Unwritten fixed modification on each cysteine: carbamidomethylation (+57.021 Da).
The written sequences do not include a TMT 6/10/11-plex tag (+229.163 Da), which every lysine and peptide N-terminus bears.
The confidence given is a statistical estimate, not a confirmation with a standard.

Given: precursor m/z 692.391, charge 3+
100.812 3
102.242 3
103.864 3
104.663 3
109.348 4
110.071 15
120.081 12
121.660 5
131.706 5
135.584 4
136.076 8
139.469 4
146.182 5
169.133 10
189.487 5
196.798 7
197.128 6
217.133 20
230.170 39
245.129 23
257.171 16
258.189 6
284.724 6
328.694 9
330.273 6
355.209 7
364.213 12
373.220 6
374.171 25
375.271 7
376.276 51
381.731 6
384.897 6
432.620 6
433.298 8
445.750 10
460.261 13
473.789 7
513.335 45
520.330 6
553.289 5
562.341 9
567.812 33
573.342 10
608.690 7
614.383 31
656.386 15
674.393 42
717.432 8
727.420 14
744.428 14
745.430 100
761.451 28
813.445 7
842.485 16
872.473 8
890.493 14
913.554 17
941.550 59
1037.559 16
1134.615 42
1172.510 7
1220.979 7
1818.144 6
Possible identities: {"ETITAPVPFEFTHK": "99%"}
Modifications: only the fixed ones
Bond coverage: 12 of 13
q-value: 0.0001
Protein's organism: Felis catus
Order taken from the database: E1-T2
Assigned peaks: {"imm(H)": 110.071, "imm(F)": 120.081, "PV-CO internal": 169.133, "PV internal": 197.128, "PF-CO internal": 217.133, "tag ion": 230.170, "PF internal": 245.129, "y_2(2+)": 257.171, "PFE internal": 374.171, "y_1": 376.276, "y_5(2+)": 445.750, "b_2": 460.261, "y_2": 513.335, "y_7(2+)": 567.812, "b_3": 573.342, "y_3": 614.383, "b_4-H2O": 656.386, "b_4": 674.393, "a_5": 717.432, "b_5-H2O": 727.420, "y_4-NH3": 744.428, "b_5": 745.430, "y_4": 761.451, "b_6": 842.485, "y_5": 890.493, "a_7": 913.554, "b_7": 941.550, "y_6": 1037.559, "y_7": 1134.615}

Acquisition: Origin (species): Felis catus. The protease here was trypsin. The instrument was Orbitrap Fusion Lumos.